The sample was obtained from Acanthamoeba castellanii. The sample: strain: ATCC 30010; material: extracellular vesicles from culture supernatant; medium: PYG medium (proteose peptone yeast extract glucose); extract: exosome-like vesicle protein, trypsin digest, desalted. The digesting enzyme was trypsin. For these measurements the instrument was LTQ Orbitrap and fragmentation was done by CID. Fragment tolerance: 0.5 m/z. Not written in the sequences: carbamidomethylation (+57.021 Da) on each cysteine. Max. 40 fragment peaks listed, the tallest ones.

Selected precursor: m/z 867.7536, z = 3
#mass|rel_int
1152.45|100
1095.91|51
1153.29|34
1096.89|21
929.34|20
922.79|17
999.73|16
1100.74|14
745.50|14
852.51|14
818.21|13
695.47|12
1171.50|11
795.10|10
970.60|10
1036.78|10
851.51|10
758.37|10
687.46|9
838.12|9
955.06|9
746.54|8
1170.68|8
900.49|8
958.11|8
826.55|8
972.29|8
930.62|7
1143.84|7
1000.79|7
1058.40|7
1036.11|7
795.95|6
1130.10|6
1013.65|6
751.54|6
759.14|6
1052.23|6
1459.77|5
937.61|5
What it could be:
1. AECAVGVAAAISSCGGPANIPCIISR (0.90)
PTMs: only the fixed ones
Elemental formula: C107H181N33O36S3
Calculated mass: 2600.2509 Da
Matched intensity: 29%
Backbone bonds with an ion: 8 of 25
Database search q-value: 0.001
From protein: Acanthaporin domain-containing protein (ACA1_116700, L8H629)
Position in protein: 91-116
Organism: Acanthamoeba castellanii
Neutral mass: 2600.239 Da
Order not shown by the fragments: A1-V5, G6-V7, S13-I20, P21-I24, S25-R26
Labelled peaks: b20²⁺ (929.34); y18²⁺ (922.79); b12 (1100.74); y6 (745.50); y15²⁺ (795.10); y16²⁺ (851.51); b8 (758.37); b7 (687.46); y6 M+1 (746.54); b24²⁺ (1170.68); b10 (900.49); y19²⁺ (958.11); y21²⁺ (1036.11); b11 (1013.65); y14²⁺ (751.54)